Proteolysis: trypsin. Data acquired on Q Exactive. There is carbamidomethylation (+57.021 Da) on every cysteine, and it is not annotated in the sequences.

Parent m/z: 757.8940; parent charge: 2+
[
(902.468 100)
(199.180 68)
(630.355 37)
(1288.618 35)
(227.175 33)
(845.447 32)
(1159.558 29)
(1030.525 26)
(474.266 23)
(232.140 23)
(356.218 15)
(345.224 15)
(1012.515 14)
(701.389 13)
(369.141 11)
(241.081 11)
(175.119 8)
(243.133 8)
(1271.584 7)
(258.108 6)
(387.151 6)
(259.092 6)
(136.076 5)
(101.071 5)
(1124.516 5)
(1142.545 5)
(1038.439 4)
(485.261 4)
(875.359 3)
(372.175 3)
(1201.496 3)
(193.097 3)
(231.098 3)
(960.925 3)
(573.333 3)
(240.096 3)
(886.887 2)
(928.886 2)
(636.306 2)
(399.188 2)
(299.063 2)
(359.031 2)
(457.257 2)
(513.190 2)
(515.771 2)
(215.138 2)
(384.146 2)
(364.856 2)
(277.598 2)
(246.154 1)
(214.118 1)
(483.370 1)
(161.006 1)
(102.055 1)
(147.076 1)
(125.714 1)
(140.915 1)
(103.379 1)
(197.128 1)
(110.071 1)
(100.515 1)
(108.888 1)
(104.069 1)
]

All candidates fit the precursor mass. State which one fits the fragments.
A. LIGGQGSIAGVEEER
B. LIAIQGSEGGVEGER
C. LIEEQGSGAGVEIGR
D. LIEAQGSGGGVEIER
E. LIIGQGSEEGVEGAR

LIEEQGSGAGVEIGR, labeled C. Matches (b and y ions) = 4 for A, 3 for B, 16 for C, 5 for D and 4 for E.

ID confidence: 0.99
Fragment matches: y10 (902.468) | a2 (199.180) | y6 (630.355) | y13 (1288.618) | b2 (227.175) | y9 (845.447) | y12 (1159.558) | y11 (1030.525) | y4 (474.266) | y2 (232.140) | b3 (356.218) | y3 (345.224) | y11-H2O (1012.515) | y7 (701.389) | EEQ-H2O internal (369.141) | EE-H2O internal (241.081) | y1 (175.119) | IE internal (243.133) | y13-NH3 (1271.584) | EQ internal (258.108) | EEQ internal (387.151) | EE internal (259.092) | Imm-Q (101.071) | y12-NH3 (1142.545) | b4 (485.261) | IEE internal (372.175) | EE-CO internal (231.098) | y5 (573.333) | EQ-H2O internal (240.096) | y11 2+ (515.771) | IE-CO internal (215.138) | Imm-E (102.055)